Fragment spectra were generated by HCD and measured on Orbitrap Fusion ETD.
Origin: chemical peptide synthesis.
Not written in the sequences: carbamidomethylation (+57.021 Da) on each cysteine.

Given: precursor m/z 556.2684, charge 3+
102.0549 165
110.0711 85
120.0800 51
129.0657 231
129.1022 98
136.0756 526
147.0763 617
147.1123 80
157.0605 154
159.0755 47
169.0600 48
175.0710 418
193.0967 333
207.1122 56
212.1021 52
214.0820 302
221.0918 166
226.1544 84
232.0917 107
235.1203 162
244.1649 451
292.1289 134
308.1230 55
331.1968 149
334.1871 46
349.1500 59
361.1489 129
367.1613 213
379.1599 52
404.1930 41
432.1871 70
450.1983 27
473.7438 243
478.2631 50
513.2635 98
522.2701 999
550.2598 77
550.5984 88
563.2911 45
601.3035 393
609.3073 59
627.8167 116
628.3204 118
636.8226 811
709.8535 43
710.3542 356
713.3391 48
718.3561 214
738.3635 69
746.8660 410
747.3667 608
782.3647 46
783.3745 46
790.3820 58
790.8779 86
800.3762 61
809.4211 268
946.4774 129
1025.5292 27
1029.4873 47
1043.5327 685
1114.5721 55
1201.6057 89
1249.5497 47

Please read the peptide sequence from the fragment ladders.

For precursor m/z 556.2684 and charge 3+: neutral mass 1665.783 Da.

y series, read from the C-terminus, starting from water plus a proton (19.018):
y1 147.1123: +128.0945 = K
y2 244.1649: +97.0526 = P
y3 331.1968: +87.0319 = S
y4 478.2631: +147.0663 = F
y5 609.3073: +131.0442 = M
y6 710.3542: +101.0469 = T
y7 809.4211: +99.0669 = V
y8 946.4774: +137.0563 = H
y9 1043.5327: +97.0553 = P
y10 1114.5721: +71.0394 = A
y11 1201.6057: +87.0336 = S
From the last y ion to the intact peptide (MH+): 465.18 = an unread stretch

b ladder from the N-terminus, baseline proton = 1.007:
b2 175.0710: +174.0637 = possibly S + S
b3 232.0917: +57.0207 = G

b 232.0917 plus y 1201.6057 differs from the neutral mass plus two protons by 234.10 = a gap that fits A + Y, or F + S, or H + P (order open)

What the steps support is [174.0637]G[234.10]SAPHVTMFSPK; they leave the rest open.

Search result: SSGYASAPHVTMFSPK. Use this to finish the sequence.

SS weighs 174.064, for the gap of 174.0637.
YA weighs 234.100, for the gap of 234.10.
The peptide's calculated mass is 1665.782 Da.

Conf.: secure, 99%
Annotation:
  522.2701 y(9)++
  636.8226 y(12)++
  1043.5327 y(9)
  147.0763 a(2)
  747.3667 y(14)++ iso1
  136.0756 Y immonium
  244.1649 y(2)
  175.0710 b(2)
  746.8660 y(14)++
  601.3035 y(11)++
  710.3542 y(6)
  193.0967 int. GY-CO
  214.0820 b(3)-H2O
  809.4211 y(7)
  473.7438 y(8)++
  718.3561 y(13)++
  221.0918 int. GY
  235.1203 int. PH
  157.0605 b(2)-H2O
  331.1968 y(3)
  292.1289 int. GYA
  946.4774 y(8)
  628.3204 y(12)-H2O++ iso1
  627.8167 y(12)-H2O++
  232.0917 b(3)
  513.2635 y(9)-H2O++
  129.1022 y(1)-H2O
  1201.6057 y(11)
  550.5984 p-H2O+++ iso1
  790.8779 y(15)++ iso1
  110.0711 H immonium
  226.1544 y(2)-H2O
  147.1123 y(1)
  550.2598 p-H2O+++
  609.3073 y(5)
  790.3820 y(15)++
  308.1230 int. SGY
  1114.5721 y(10)
  379.1599 int. SGYA
  120.0800 F immonium
  478.2631 y(4)
  713.3391 int. PHVTMF
  159.0755 int. AS
  334.1871 int. PHV
  1025.5292 y(9)-H2O